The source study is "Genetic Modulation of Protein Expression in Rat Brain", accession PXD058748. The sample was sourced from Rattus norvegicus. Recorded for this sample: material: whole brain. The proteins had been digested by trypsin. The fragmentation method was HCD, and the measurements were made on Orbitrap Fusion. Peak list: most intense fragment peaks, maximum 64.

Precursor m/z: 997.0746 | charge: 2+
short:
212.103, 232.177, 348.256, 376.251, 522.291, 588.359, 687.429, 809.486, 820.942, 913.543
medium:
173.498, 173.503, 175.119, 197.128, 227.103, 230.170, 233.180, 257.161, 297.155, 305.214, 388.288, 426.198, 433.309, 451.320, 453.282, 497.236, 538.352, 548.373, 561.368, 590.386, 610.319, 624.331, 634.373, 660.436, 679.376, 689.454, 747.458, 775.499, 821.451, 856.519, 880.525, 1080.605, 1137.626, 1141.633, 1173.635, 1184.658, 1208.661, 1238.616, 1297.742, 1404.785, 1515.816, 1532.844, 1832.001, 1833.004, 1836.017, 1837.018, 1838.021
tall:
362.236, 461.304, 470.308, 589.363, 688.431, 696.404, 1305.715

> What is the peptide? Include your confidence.
(tmtpro)-GVQVPAGAEAIPEPVVR
Reliability: confident, 99%
Other contenders: none

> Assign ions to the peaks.
y1 at 175.119, y4 at 470.308, y6 at 696.404, y7 at 809.486, y8 at 880.525, y10 at 1080.605, y11 at 1137.626, y12 at 1208.661, y13 at 1305.715, y14 at 1404.785, y15 at 1532.844, b1 at 362.236, b2 at 461.304, b3 at 589.363, b4 at 688.431, b6 at 856.519, b7 at 913.543, b10 at 1184.658, b11 at 1297.742, y2-NH3 at 257.161, y4-NH3 at 453.282, y6-NH3 at 679.376, y15-NH3 at 1515.816, a2 at 433.309, a3 at 561.368, a4 at 660.436, int. VP at 197.128, int. PE at 227.103, int. PAGA at 297.155, int. PAGAE at 426.198, int. PAGAEA at 497.236, int. PEPVV at 522.291, intact tag at 305.214

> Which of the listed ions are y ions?
y1, y4, y6, y7, y8, y10, y11, y12, y13, y14 and y15.

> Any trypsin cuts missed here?
No missed cleavages.

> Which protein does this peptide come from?
Jade family PHD finger 2 (Jade2, A0ABK0LGP6), residues 145 to 161; the same sequence is also encoded elsewhere (other genes: 1).